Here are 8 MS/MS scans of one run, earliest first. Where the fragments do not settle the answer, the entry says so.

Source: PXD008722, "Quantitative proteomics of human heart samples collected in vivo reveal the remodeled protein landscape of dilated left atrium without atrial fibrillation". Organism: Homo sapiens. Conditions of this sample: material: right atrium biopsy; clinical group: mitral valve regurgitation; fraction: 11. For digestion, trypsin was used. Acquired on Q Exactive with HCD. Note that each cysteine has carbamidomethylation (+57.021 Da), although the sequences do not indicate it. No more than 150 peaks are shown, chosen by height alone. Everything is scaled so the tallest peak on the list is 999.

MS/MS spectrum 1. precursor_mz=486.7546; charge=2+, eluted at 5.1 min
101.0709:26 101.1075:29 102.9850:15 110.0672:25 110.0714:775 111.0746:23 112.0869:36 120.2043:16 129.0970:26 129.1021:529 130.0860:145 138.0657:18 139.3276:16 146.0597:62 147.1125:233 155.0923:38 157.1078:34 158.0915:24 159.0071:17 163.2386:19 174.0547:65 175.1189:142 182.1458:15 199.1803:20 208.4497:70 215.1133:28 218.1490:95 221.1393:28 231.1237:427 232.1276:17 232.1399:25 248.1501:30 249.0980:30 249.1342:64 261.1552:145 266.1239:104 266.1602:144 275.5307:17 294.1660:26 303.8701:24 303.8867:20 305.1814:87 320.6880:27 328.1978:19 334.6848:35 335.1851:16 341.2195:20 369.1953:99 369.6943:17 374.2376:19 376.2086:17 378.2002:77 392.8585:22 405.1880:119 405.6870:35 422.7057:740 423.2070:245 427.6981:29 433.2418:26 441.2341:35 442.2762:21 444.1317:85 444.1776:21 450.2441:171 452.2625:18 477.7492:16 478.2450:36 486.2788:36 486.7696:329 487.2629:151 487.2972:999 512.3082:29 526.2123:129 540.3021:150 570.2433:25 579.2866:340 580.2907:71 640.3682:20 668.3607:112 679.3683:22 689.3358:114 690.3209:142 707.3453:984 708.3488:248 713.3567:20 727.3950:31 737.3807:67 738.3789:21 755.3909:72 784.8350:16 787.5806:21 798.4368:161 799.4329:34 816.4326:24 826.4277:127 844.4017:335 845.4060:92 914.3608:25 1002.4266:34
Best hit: KHQEFAGR
Assignment confidence: 99%
Alternatives: none in contention
Peak labels: 175.12 [y1] | 232.14 [y2] | 450.24 [y4] | 579.29 [y5] | 707.35 [y6] | 844.40 [y7] | 422.71 [y7²⁺] | 266.16 [b2] | 157.11 [y1-H2O] | 158.09 [y1-NH3] | 215.11 [y2-NH3] | 689.34 [y6-H2O] | 690.32 [y6-NH3] | 248.15 [b2-H2O] | 249.13 [b2-NH3] | 376.21 [b3-H2O] | 101.11 [a1] | 477.75 [p-H2O²⁺] | 266.12 [HQ internal] | 101.07 [imm. Q] | 110.07 [imm. H] | 112.09 [imm. R-NH3] | 111.07 [imm. H iso1] | 423.21 [y7²⁺ iso1] | 580.29 [y5 iso1] | 708.35 [y6 iso1] | 845.41 [y7 iso1]
Likely co-fragmented peptide: RHFVQSAK/2 at m/z 486.77, with 147.11 [y1] | 218.15 [y2] | 294.17 [b2] | 305.18 [y3] | 433.24 [y4] | 441.23 [b3] | 540.30 [b4] | 668.36 [b5] | 755.39 [b6] | 816.43 [y7] | 826.43 [b7]

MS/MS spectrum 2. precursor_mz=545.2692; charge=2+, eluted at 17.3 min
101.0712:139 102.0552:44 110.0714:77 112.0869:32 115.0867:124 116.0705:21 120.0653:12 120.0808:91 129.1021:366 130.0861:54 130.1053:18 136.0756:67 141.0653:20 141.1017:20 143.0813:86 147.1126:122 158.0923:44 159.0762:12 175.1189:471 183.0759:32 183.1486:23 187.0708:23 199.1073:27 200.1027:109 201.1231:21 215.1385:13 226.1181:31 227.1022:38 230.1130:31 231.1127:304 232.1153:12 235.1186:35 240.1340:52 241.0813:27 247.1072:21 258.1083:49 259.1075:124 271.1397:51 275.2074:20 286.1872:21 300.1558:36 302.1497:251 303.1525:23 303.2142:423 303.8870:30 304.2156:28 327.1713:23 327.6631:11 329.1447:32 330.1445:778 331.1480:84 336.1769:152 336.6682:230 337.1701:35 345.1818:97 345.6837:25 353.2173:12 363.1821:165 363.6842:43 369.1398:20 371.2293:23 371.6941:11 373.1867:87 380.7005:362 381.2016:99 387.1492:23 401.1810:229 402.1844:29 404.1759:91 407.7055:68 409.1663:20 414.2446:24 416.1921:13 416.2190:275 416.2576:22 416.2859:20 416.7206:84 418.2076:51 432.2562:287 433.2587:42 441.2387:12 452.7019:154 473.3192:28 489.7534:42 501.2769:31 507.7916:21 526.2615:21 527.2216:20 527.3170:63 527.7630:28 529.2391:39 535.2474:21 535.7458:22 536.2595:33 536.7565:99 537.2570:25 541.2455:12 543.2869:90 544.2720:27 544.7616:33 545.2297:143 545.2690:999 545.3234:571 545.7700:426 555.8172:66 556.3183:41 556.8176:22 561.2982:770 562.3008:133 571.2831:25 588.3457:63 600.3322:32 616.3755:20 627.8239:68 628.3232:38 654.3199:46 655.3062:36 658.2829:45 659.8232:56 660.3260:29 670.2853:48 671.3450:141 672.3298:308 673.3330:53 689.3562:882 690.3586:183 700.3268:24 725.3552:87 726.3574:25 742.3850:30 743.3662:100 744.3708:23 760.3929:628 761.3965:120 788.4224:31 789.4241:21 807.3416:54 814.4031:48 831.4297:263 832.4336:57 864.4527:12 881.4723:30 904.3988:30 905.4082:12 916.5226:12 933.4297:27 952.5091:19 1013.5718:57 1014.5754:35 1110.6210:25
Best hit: (pyro)-QFAAQEEKR
Assignment confidence: 99%
Alternatives: none in contention
Peak labels: 175.12 [y1] | 303.21 [y2] | 432.26 [y3] | 561.30 [y4] | 689.36 [y5] | 345.18 [y5²⁺] | 760.39 [y6] | 380.70 [y6²⁺] | 831.43 [y7] | 416.22 [y7²⁺] | 489.75 [y8²⁺] | 259.11 [b2] | 330.14 [b3] | 401.18 [b4] | 529.24 [b5] | 658.28 [b6] | 158.09 [y1-NH3] | 286.19 [y2-NH3] | 414.24 [y3-H2O] | 543.29 [y4-H2O] | 671.35 [y5-H2O] | 672.33 [y5-NH3] | 336.18 [y5-H2O²⁺] | 336.67 [y5-NH3²⁺] | 742.39 [y6-H2O] | 743.37 [y6-NH3] | 371.69 [y6-H2O²⁺] | 814.40 [y7-NH3] | 407.71 [y7-NH3²⁺] | 231.11 [a2] | 302.15 [a3] | 373.19 [a4] | 536.26 [p-H2O²⁺] | 536.76 [p-NH3²⁺] | 545.27 [p²⁺] | 115.09 [AA-CO internal] | 143.08 [AA internal] | 200.10 [AQ internal] | 230.11 [QE-CO internal] | 258.11 [QE internal] | 271.14 [AAQ internal] | 329.14 [AQE internal] | 369.14 [QEE-H2O internal] | 387.15 [QEE internal] | 418.21 [FAAQ internal] | 101.07 [imm. Q] | 102.06 [imm. E] | 112.09 [imm. R-NH3] | 120.08 [imm. F] | 232.12 [a2 iso1] | 303.15 [a3 iso1] | 304.22 [y2 iso1] | 331.15 [b3 iso1] | 337.17 [y5-NH3²⁺ iso1] | 345.68 [y5²⁺ iso1] | 381.20 [y6²⁺ iso1] | 402.18 [b4 iso1] | 416.72 [y7²⁺ iso1] | 433.26 [y3 iso1] | 537.26 [p-NH3²⁺ iso1] | 545.77 [p²⁺ iso1] | 562.30 [y4 iso1] | 673.33 [y5-NH3 iso1] | 690.36 [y5 iso1] | 744.37 [y6-NH3 iso1] | 761.40 [y6 iso1] | 832.43 [y7 iso1]

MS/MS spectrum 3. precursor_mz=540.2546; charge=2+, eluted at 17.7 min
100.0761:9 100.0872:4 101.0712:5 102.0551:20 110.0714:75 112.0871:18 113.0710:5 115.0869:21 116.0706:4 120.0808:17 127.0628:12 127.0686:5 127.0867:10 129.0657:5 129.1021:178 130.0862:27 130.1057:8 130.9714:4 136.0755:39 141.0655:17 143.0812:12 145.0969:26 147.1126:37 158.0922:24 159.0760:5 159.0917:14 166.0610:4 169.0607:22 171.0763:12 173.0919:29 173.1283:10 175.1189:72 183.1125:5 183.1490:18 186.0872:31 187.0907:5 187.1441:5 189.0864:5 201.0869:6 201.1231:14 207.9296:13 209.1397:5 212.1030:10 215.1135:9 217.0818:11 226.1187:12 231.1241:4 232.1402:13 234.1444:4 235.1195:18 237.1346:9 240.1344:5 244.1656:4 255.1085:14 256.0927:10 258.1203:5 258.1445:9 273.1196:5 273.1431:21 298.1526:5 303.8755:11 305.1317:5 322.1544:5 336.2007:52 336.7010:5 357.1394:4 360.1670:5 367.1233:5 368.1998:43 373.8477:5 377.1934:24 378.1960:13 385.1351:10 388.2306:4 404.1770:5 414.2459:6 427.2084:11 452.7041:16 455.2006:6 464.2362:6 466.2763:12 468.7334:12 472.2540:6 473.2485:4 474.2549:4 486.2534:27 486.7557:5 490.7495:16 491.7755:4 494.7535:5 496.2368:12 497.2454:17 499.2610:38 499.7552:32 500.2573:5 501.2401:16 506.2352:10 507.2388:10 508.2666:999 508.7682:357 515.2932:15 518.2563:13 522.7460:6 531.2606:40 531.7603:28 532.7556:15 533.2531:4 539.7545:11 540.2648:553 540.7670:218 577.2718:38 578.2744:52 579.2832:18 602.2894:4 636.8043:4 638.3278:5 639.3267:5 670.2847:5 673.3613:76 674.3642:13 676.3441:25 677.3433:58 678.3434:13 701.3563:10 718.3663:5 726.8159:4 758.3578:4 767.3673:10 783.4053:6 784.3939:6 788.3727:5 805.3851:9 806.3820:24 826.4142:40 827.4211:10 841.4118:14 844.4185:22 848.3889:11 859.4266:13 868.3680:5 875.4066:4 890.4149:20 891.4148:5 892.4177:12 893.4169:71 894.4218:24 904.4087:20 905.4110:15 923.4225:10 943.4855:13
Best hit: no peptide assigned

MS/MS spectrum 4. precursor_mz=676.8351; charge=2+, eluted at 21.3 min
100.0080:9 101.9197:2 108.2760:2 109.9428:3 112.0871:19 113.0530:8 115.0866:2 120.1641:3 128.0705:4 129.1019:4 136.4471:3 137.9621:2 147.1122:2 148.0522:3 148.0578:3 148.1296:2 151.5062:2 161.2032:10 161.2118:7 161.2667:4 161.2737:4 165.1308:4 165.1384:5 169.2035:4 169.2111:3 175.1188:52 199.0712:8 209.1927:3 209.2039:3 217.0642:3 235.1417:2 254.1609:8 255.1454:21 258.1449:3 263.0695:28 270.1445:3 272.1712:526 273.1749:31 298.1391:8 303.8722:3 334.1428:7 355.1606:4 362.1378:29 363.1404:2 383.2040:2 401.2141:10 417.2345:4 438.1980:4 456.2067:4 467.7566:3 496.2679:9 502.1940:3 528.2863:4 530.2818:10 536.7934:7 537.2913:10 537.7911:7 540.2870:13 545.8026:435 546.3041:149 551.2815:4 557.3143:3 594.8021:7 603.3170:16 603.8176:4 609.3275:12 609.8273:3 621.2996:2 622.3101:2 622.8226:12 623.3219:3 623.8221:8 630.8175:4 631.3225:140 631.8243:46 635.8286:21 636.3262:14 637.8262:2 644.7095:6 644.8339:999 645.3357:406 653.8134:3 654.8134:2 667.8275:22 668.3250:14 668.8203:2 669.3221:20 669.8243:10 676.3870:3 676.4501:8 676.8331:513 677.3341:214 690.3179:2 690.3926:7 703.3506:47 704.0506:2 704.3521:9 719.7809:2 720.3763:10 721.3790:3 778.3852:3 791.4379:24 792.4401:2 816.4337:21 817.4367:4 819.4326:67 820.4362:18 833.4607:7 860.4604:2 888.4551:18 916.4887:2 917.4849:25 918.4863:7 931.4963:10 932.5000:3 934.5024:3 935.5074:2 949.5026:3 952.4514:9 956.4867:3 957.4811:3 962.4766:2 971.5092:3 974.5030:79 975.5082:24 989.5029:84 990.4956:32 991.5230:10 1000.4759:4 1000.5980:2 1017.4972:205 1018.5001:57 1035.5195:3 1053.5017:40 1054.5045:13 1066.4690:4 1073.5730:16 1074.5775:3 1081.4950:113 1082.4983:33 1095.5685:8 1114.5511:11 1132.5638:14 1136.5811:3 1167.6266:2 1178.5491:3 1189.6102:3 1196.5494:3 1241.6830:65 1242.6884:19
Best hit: M(ox)DVGTIYREPR
Assignment confidence: 99%
Alternatives: none in contention
Peak labels: 175.12 [y1] | 272.17 [y2] | 401.21 [y3] | 557.31 [y4] | 720.38 [y5] | 833.46 [y6] | 417.23 [y6²⁺] | 934.50 [y7] | 467.76 [y7²⁺] | 991.52 [y8] | 496.27 [y8²⁺] | 545.80 [y9²⁺] | 603.32 [y10²⁺] | 263.07 [b2] | 362.14 [b3] | 952.45 [b8] | 1081.50 [b9] | 1178.55 [b10] | 254.16 [y2-H2O] | 255.15 [y2-NH3] | 383.20 [y3-H2O] | 540.29 [y4-NH3] | 703.35 [y5-NH3] | 816.43 [y6-NH3] | 917.48 [y7-NH3] | 974.50 [y8-NH3] | 1073.57 [y9-NH3] | 536.79 [y9-H2O²⁺] | 537.29 [y9-NH3²⁺] | 594.80 [y10-NH3²⁺] | 199.07 [b2-CH4SO] | 298.14 [b3-CH4SO] | 355.16 [b4-CH4SO] | 456.21 [b5-CH4SO] | 502.19 [b5-H2O] | 888.46 [b8-CH4SO] | 1017.50 [b9-CH4SO] | 1114.55 [b10-CH4SO] | 334.14 [a3] | 1053.50 [a9] | 644.83 [p-CH4SO²⁺] | 667.83 [p-H2O²⁺] | 676.83 [p²⁺] | 258.14 [VGT internal] | 112.09 [imm. R-NH3] | 273.17 [y2 iso1] | 363.14 [b3 iso1] | 537.79 [y9-NH3²⁺ iso1] | 546.30 [y9²⁺ iso1] | 603.82 [y10²⁺ iso1] | 645.34 [p-CH4SO²⁺ iso1] | 668.33 [p-H2O²⁺ iso1] | 677.33 [p²⁺ iso1] | 704.35 [y5-NH3 iso1] | 721.38 [y5 iso1] | 817.44 [y6-NH3 iso1] | 918.49 [y7-NH3 iso1] | 935.51 [y7 iso1] | 975.51 [y8-NH3 iso1] | 1018.50 [b9-CH4SO iso1] | 1054.50 [a9 iso1] | 1074.58 [y9-NH3 iso1] | 1082.50 [b9 iso1]

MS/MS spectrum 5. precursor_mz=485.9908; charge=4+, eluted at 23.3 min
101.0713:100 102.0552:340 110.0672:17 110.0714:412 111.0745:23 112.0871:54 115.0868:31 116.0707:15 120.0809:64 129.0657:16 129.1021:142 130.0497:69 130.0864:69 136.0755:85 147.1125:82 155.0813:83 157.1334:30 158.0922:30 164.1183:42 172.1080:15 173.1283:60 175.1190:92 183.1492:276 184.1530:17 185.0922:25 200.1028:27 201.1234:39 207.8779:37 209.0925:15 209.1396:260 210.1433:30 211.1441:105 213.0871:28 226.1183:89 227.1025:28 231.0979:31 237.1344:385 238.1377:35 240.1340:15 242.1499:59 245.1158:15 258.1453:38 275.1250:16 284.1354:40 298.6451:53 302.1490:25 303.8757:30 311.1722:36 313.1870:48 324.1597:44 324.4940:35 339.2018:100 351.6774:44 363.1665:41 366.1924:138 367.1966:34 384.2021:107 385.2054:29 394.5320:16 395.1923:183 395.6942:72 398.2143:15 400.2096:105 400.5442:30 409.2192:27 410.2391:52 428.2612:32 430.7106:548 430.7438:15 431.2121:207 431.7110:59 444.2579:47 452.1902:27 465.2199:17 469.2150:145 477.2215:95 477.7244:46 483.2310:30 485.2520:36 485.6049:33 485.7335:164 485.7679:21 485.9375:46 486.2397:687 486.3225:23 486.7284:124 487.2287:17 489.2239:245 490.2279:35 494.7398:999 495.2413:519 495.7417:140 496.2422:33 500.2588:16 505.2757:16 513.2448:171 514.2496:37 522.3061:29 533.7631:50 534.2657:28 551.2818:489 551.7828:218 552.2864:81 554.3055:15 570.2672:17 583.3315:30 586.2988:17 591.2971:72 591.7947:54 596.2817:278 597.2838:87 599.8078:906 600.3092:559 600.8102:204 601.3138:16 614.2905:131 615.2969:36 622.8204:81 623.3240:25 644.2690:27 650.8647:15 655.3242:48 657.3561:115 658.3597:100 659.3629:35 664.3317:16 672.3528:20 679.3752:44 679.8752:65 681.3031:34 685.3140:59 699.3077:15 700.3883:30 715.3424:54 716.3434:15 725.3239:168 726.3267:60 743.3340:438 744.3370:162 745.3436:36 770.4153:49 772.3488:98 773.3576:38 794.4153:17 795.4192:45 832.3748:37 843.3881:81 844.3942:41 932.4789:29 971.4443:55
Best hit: HVFETEPLQASGRPCGR
Assignment confidence: 99%
Alternatives: none in contention
Peak labels: 175.12 [y1] | 489.22 [y4] | 245.12 [y4²⁺] | 351.68 [y6²⁺] | 395.19 [y7²⁺] | 430.71 [y8²⁺] | 494.74 [y9²⁺] | 551.28 [y10²⁺] | 599.81 [y11²⁺] | 400.21 [y11³⁺] | 664.33 [y12²⁺] | 237.13 [b2] | 384.20 [b3] | 513.24 [b4] | 614.29 [b5] | 743.33 [b6] | 158.09 [y1-NH3] | 685.31 [y6-NH3] | 772.35 [y7-NH3] | 843.39 [y8-NH3] | 971.44 [y9-NH3] | 591.30 [y11-NH3²⁺] | 655.32 [y12-H2O²⁺] | 110.07 [b2-H2O²⁺] | 366.19 [b3-H2O] | 596.28 [b5-H2O] | 298.65 [b5-H2O²⁺] | 725.32 [b6-H2O] | 363.17 [b6-H2O²⁺] | 209.14 [a2] | 485.25 [a4] | 586.30 [a5] | 715.34 [a6] | 172.11 [QA-CO internal] | 183.15 [PL-CO internal] | 200.10 [QA internal] | 209.09 [EP-H2O internal] | 211.14 [PL internal] | 213.09 [ET-H2O internal] | 227.10 [EP internal] | 231.10 [ET internal] | 242.15 [LQ internal] | 313.19 [LQA internal] | 339.20 [PLQ internal] | 398.21 [SGRP internal] | 410.24 [PLQA internal] | 101.07 [imm. Q] | 102.06 [imm. E] | 110.07 [imm. H] | 112.09 [imm. R-NH3] | 120.08 [imm. F] | 111.07 [imm. H iso1] | 184.15 [PL-CO internal iso1] | 210.14 [a2 iso1] | 238.14 [b2 iso1] | 367.20 [b3-H2O iso1] | 385.21 [b3 iso1] | 395.69 [y7²⁺ iso1] | 400.54 [y11³⁺ iso1] | 431.21 [y8²⁺ iso1] | 431.71 [y8²⁺ iso2] | 490.23 [y4 iso1] | 495.24 [y9²⁺ iso1] | 495.74 [y9²⁺ iso2] | 496.24 [y9²⁺ iso3] | 514.25 [b4 iso1] | 551.78 [y10²⁺ iso1] | 552.29 [y10²⁺ iso2] | 591.79 [y11-NH3²⁺ iso1] | 597.28 [b5-H2O iso1] | 600.31 [y11²⁺ iso1] | 600.81 [y11²⁺ iso2] | 601.31 [y11²⁺ iso3] | 615.30 [b5 iso1] | 716.34 [a6 iso1] | 726.33 [b6-H2O iso1] | 744.34 [b6 iso1] | 745.34 [b6 iso2] | 773.36 [y7-NH3 iso1] | 844.39 [y8-NH3 iso1]

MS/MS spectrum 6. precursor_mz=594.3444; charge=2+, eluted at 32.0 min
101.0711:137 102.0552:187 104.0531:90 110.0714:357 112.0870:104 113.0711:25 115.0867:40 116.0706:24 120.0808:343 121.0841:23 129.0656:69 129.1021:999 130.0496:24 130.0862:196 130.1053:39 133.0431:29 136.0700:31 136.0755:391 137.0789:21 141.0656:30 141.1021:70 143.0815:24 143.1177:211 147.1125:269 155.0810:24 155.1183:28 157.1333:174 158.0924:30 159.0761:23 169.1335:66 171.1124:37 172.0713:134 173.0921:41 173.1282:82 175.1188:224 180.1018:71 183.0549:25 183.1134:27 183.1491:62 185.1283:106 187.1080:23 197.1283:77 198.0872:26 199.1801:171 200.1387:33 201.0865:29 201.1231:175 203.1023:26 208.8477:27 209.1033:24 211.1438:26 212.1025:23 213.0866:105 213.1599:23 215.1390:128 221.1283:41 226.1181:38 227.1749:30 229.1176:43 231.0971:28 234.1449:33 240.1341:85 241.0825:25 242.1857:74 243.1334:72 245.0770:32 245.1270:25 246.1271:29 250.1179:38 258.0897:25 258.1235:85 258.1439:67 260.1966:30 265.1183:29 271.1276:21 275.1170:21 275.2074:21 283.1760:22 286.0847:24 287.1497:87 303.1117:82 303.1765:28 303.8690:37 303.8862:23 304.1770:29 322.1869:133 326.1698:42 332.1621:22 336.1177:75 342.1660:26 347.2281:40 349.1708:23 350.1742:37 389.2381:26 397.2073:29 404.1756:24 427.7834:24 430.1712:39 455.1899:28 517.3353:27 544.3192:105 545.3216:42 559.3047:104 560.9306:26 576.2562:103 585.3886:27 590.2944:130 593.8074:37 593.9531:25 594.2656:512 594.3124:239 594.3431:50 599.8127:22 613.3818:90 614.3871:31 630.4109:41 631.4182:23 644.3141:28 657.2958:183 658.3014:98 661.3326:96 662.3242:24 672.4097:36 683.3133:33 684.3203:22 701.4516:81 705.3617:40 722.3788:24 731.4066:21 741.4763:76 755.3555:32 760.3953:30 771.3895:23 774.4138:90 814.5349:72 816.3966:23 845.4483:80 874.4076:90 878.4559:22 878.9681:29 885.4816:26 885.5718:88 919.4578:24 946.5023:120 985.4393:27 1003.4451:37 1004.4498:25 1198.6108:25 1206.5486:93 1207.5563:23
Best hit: GNMALAIKLEK
Assignment confidence: 90%
Alternatives: none in contention
Peak labels: 147.11 [y1] | 389.24 [y3] | 517.34 [y4] | 630.41 [y5] | 701.45 [y6] | 814.53 [y7] | 885.57 [y8] | 172.07 [b2] | 303.11 [b3] | 129.10 [y1-H2O] | 130.09 [y1-NH3] | 258.14 [y2-H2O] | 613.38 [y5-NH3] | 286.08 [b3-NH3] | 275.12 [a3] | 594.34 [p²⁺] | 102.06 [imm. E] | 104.05 [imm. M] | 130.11 [y1-H2O iso1] | 614.39 [y5-NH3 iso1] | 631.42 [y5 iso1]

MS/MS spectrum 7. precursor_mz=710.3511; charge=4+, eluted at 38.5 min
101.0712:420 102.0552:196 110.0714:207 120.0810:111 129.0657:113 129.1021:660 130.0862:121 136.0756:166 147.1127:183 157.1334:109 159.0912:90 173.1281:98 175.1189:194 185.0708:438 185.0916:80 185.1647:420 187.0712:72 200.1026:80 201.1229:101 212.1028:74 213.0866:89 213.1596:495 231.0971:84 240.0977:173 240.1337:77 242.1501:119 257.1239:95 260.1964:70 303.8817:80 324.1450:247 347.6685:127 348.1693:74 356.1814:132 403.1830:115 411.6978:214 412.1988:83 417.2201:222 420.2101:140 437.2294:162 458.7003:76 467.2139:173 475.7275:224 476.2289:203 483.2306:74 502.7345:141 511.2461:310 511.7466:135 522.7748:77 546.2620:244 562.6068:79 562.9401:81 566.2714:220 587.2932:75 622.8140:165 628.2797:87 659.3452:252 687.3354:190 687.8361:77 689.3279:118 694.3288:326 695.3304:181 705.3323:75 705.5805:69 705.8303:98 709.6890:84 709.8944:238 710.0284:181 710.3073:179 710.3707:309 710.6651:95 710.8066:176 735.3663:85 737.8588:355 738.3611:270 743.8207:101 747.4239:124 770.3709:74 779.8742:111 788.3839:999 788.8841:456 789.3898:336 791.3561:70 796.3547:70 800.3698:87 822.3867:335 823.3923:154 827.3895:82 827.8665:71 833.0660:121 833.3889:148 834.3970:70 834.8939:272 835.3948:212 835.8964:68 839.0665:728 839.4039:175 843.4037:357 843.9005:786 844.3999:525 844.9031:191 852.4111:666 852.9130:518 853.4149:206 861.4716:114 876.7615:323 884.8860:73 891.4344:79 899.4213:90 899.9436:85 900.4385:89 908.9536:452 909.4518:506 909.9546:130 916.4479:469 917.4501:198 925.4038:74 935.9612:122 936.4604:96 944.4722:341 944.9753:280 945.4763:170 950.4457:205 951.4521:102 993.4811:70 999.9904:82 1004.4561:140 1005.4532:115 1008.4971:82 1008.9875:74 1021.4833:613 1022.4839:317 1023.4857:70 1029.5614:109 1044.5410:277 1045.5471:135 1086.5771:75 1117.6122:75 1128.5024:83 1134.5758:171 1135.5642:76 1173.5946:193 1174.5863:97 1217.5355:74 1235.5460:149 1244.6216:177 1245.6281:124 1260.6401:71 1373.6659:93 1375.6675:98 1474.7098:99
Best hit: no reliable match

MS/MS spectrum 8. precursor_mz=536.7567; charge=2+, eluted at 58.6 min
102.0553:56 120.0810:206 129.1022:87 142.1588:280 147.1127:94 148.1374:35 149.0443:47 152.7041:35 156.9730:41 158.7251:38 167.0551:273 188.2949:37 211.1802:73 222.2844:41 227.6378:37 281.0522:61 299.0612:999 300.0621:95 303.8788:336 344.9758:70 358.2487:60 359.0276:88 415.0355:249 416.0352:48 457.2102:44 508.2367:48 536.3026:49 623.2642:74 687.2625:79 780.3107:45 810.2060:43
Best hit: unassigned